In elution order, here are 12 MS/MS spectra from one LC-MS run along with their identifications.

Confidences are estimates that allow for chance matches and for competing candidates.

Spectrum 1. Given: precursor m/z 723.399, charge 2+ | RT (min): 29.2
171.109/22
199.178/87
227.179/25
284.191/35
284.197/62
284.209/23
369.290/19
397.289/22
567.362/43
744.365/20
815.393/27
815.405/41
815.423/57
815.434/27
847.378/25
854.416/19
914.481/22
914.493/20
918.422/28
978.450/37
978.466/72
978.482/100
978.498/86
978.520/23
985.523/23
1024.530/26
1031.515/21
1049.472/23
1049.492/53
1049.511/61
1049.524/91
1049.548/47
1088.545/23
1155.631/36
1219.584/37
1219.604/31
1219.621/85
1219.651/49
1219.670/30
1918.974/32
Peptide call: ILGLAYAM(+15.99)AHTGVI - fairly high, 90%
Bonds covered: 6 of 13
Residues the ladder does not order: M8-I14
Ions assigned: 199.178 a2+, 227.179 b2+, 284.197 b3+, 369.290 a4+, 397.289 b4+, 744.365 y7+, 815.405 y8+, 914.481 y9-CH4SO+, 978.466 y9+, 985.523 y10-CH4SO+, 1031.515 y10-H2O+, 1049.511 y10+, 1155.631 y12-CH4SO+, 1219.621 y12+

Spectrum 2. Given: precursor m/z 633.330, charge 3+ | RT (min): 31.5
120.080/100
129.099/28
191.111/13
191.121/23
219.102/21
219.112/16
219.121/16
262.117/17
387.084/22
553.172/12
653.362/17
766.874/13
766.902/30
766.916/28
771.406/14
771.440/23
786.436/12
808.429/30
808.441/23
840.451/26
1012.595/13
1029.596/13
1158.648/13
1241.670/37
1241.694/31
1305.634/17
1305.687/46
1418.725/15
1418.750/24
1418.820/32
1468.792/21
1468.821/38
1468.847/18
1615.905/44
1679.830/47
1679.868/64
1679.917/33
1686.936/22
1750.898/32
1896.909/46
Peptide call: FAFNIM(+15.99)EIQPFRRAAA - fairly high, 90%
Bonds covered: 7 of 15
Residues the ladder does not order: I8-A16
Ions assigned: 120.080 imm(F), 191.121 a2+, 219.112 b2+, 262.117 int. FN, 766.902 y13++, 771.440 y7-NH3+, 808.441 y14-CH4SO++, 840.451 y14++, 1012.595 y9-NH3+, 1029.596 y9+, 1158.648 y10+, 1241.670 y11-CH4SO+, 1305.687 y11+, 1418.750 y12+, 1468.792 y13-CH4SO+, 1679.868 y14+, 1750.898 y15+

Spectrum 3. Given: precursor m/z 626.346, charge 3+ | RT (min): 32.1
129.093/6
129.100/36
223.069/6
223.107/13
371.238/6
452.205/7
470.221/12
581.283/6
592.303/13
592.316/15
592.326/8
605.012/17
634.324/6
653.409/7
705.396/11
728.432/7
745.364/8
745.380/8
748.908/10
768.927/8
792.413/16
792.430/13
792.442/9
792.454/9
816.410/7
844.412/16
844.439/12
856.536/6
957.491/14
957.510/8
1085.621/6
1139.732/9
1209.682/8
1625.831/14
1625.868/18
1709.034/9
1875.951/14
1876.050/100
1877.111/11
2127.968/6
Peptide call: (-17.03)-QTKEFQVLKSLGKLAM(+15.99)G - high, 99%
Bonds covered: 10 of 16
Residues the ladder does not order: Q1-K3, F5-Q6, G12-L14, M16-G17
Ions assigned: 223.069 y2+, 452.205 b4-H2O+, 470.221 b4+, 592.316 y6+, 605.012 precursor-CH4SO+++, 705.396 y7+, 728.432 y8-CH4SO+, 745.364 b6+, 768.927 y14++, 792.430 y8+, 792.454 b14++, 844.412 b7+, 856.536 y9-CH4SO+, 957.510 b8+, 1085.621 b9+

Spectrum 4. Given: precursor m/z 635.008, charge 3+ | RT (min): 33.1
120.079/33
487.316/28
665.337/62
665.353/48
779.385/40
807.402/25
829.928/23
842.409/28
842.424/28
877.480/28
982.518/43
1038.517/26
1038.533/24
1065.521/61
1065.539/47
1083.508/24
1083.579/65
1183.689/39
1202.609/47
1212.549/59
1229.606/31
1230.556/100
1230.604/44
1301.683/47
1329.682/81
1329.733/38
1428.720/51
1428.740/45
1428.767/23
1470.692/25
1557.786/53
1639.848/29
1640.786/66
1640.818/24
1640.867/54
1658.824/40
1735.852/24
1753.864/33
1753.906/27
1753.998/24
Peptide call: NAIRHFENTFVVETLI - fairly high, 90%
Bonds covered: 7 of 15
Residues the ladder does not order: N1-N8
Ions assigned: 120.079 imm(F), 665.337 b11++, 779.385 b13++, 829.928 b14++, 877.480 b15-H2O++, 982.518 b8+, 1065.521 b9-H2O+, 1083.508 b9+, 1202.609 a10+, 1212.549 b10-H2O+, 1230.604 b10+, 1301.683 a11+, 1329.682 b11+, 1428.740 b12+, 1557.786 b13+, 1640.818 b14-H2O+, 1658.824 b14+, 1753.906 b15-H2O+

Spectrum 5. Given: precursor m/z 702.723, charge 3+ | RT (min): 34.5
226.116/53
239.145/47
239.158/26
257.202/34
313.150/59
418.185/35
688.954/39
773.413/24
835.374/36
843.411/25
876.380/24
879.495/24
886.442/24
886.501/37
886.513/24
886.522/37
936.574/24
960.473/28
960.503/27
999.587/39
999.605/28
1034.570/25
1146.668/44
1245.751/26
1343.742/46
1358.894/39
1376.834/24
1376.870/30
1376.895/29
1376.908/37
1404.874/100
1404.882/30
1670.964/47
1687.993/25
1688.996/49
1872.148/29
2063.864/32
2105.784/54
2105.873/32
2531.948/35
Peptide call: LPSEKAIFLFVDKTVPQSS - fairly high, 90%
Bonds covered: 5 of 18
Residues the ladder does not order: L1-F8, D12-V15, P16-S19
Ions assigned: 313.150 int. PQS, 418.185 y4+, 843.411 y8-H2O+, 886.501 b8+, 960.503 y9+, 999.587 b9+, 1146.668 b10+, 1245.751 b11+, 1343.742 b12-NH3+, 1670.964 b15-H2O+, 1688.996 b15+

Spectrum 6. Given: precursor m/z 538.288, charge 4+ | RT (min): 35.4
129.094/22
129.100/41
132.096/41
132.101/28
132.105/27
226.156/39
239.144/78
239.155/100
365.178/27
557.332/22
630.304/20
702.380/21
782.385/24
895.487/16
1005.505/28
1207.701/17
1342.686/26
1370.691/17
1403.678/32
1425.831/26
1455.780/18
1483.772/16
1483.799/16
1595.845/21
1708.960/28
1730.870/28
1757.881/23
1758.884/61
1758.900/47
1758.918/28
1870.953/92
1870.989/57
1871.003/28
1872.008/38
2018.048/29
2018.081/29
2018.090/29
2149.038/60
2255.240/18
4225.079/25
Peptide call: KKMNRENRIRELTSNFN - fairly high, 90%
Bonds covered: 5 of 16
Residues the ladder does not order: M3-E11, L12-T13, S14-N15
Ions assigned: 129.100 b2++, 557.332 b13+++, 1455.780 b11+, 1871.003 b15+, 1872.008 b15+ isotope, 2018.081 b16+

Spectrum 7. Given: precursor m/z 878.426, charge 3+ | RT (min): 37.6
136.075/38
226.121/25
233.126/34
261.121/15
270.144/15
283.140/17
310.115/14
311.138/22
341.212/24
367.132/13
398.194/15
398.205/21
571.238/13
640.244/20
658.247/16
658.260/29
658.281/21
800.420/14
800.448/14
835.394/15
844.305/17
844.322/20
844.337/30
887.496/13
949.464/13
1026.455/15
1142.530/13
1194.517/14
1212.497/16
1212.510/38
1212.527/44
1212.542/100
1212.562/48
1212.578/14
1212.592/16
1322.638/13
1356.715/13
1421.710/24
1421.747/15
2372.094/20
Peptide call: YPPTYNVKDMLVPTAVWSGGHDW - fairly high, 90%
Bonds covered: 7 of 22
Residues the ladder does not order: Y1-P2, P3-N6, K8-L11, P13-V16, S18-W23
Ions assigned: 136.075 imm(Y), 233.126 a2+, 261.121 b2+, 270.144 int. PTA, 310.115 int. GHD, 367.132 int. GGHD, 640.244 y6-H2O+, 658.260 y6+, 835.394 b7+, 844.337 y7+, 949.464 y17++, 1194.517 y11-H2O+, 1212.542 y11+, 1322.638 b11+, 1421.710 b12+

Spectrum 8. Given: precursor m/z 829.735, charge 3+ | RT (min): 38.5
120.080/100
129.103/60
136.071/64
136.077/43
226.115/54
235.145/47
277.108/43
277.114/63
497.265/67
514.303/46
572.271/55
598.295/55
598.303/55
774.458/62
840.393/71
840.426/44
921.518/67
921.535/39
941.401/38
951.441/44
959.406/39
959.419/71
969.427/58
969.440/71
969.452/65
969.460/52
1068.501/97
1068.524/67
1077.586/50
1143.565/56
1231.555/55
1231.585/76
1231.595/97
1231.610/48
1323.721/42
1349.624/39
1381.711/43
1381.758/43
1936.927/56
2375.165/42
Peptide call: EAGSQKDENLALYVENQFREF - fairly high, 90%
Bonds covered: 8 of 20
Residues the ladder does not order: E1-N9, L10-A11, N16-Q17, R19-F21
Ions assigned: 120.080 imm(F), 136.077 imm(Y), 226.115 y3++, 277.114 y2-H2O+, 572.271 b11++, 598.295 y4+, 840.393 y6+, 941.401 b9-H2O+, 951.441 y7-H2O+, 959.406 b9+, 969.440 y7+, 1068.501 y8+, 1143.565 b11+, 1231.585 y9+

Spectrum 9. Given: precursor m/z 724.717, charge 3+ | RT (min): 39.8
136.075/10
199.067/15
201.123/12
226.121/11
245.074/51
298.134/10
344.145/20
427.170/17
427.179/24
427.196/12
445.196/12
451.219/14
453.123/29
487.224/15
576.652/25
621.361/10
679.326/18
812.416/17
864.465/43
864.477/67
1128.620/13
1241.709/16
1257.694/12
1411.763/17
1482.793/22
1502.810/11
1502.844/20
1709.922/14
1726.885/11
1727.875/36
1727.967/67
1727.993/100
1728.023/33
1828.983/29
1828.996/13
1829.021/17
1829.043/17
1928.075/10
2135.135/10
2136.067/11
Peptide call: EDVTPQNFLAVLRGDAEAVK - fairly high, 90%
Bonds covered: 7 of 19
Residues the ladder does not order: E1-D2, P5-Q6, N7-F8, A10-A16, E17-K20
Ions assigned: 245.074 b2+, 344.145 b3+, 427.179 b4-H2O+, 445.196 b4+, 487.224 int. PQNF, 621.361 y12++, 864.477 y16++, 1128.620 y11+, 1241.709 y12+, 1502.844 y14+, 1709.922 y16-H2O+, 1726.885 b16+, 1727.967 y16+, 1828.996 y17+, 1928.075 y18+

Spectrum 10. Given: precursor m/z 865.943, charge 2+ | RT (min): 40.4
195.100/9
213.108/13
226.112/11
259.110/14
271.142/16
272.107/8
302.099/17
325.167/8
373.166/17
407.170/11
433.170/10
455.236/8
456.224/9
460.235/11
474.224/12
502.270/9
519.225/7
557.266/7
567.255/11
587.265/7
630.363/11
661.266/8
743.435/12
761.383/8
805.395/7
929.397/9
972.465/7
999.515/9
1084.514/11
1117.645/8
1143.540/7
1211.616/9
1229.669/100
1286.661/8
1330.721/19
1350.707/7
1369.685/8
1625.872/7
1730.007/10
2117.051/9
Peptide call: GEDVTPQNFLAVLRGD - fairly high, 90%
Bonds covered: 5 of 15
Residues the ladder does not order: G1-D3, P6-F9, A11-D16
Ions assigned: 302.099 b3+, 630.363 y6+, 743.435 y7+, 1084.514 b10-NH3+, 1229.669 y11+, 1330.721 y12+

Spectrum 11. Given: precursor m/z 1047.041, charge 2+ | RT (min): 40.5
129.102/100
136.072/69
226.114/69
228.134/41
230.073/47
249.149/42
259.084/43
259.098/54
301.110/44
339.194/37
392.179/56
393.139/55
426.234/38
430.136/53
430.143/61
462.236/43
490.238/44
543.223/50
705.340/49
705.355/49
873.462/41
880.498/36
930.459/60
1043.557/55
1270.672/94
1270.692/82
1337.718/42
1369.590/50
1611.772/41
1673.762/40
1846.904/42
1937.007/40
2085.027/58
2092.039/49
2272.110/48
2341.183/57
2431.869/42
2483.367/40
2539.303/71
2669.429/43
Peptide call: GFGDLKSPAGLQVLNDYLAD - fairly high, 90%
Bonds covered: 6 of 19
Residues the ladder does not order: G1-L5, K6-S7, P8-A9, Q12-V13, L14-D20
Ions assigned: 462.236 a5+, 490.238 b5+, 705.355 b7+, 873.462 b9+, 930.459 b10+, 1043.557 b11+, 1270.672 b13+

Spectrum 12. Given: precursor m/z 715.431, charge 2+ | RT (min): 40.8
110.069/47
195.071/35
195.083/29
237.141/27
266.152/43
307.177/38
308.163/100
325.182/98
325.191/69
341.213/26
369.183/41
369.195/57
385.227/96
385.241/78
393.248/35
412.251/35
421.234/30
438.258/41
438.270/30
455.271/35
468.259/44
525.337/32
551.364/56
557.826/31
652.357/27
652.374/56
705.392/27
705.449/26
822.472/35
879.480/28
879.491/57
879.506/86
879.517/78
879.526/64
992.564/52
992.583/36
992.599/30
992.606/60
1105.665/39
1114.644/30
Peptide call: NPLLLGAVALVHGVG - high, 99%
Bonds covered: 7 of 14
Residues the ladder does not order: N1-L3, A7-V8, A9-L10, H12-G15
Ions assigned: 110.069 imm(H), 195.071 b2-NH3+, 307.177 b3-H2O+, 308.163 b3-NH3+, 325.191 b3+, 341.213 int. LGAV, 369.183 y4+, 421.234 b4-NH3+, 438.270 b4+, 468.259 y5+, 551.364 b5+, 652.374 y7+, 822.472 y9+, 879.506 y10+, 992.583 y11+, 1105.665 y12+

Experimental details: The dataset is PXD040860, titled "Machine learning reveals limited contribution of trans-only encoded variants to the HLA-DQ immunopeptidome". The sample derives from Homo sapiens. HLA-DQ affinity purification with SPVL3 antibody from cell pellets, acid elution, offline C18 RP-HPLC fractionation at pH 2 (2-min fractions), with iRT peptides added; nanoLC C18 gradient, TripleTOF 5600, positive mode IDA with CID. No protease was used to prepare these peptides. Instrument = TripleTOF 5600.